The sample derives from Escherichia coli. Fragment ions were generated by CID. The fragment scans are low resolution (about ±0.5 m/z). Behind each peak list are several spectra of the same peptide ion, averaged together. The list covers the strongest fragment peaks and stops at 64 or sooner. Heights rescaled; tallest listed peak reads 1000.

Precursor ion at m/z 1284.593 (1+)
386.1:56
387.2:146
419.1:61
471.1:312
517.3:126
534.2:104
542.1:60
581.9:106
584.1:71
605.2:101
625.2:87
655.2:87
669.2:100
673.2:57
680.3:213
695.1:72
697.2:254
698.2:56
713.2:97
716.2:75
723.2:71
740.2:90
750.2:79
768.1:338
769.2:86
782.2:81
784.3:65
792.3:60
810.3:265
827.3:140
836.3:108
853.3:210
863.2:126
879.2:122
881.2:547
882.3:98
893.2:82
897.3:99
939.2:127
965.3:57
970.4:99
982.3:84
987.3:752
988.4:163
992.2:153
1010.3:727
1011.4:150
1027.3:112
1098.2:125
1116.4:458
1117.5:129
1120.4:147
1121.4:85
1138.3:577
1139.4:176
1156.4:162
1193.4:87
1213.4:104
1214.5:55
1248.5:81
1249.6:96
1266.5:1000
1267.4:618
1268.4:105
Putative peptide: APEC[+57.0215]FYIEQK (firm, 99%)
Mods: carbamidomethylation on C4
Backbone bonds with an ion: 9 of 9
Protein: NADP-dependent malic enzyme (maeB, P76558)
Organism: Escherichia coli
Residues the ladder does not order: none
Fragment annotation:
386.1:56 [?]
387.2:146 [?]
419.1:61 [?]
471.1:312 [?]
517.3:126 [y4]
534.2:104 [?]
542.1:60 [?]
581.9:106 [?]
584.1:71 [?]
605.2:101 [b5]
625.2:87 [?]
655.2:87 [?]
669.2:100 [?]
673.2:57 [?]
680.3:213 [y5]
695.1:72 [?]
697.2:254 [?]
698.2:56 [?]
713.2:97 [?]
716.2:75 [?]
723.2:71 [?]
740.2:90 [a6]
750.2:79 [b6-H2O]
768.1:338 [b6]
769.2:86 [b6 13C]
782.2:81 [?]
784.3:65 [?]
792.3:60 [?]
810.3:265 [?]
827.3:140 [y6]
836.3:108 [?]
853.3:210 [a7]
863.2:126 [b7-H2O]
879.2:122 [?]
881.2:547 [b7]
882.3:98 [b7 13C]
893.2:82 [?]
897.3:99 [?]
939.2:127 [?]
965.3:57 [?]
970.4:99 [?]
982.3:84 [a8]
987.3:752 [y7]
988.4:163 [y7 13C]
992.2:153 [b8-H2O]
1010.3:727 [b8]
1011.4:150 [b8 13C]
1027.3:112 [?]
1098.2:125 [?]
1116.4:458 [y8]
1117.5:129 [y8 13C]
1120.4:147 [b9-H2O]
1121.4:85 [b9-H2O 13C]
1138.3:577 [b9]
1139.4:176 [b9 13C]
1156.4:162 [?]
1193.4:87 [?]
1213.4:104 [y9]
1214.5:55 [y9 13C]
1248.5:81 [?]
1249.6:96 [?]
1266.5:1000 [precursor-H2O]
1267.4:618 [?]
1268.4:105 [?]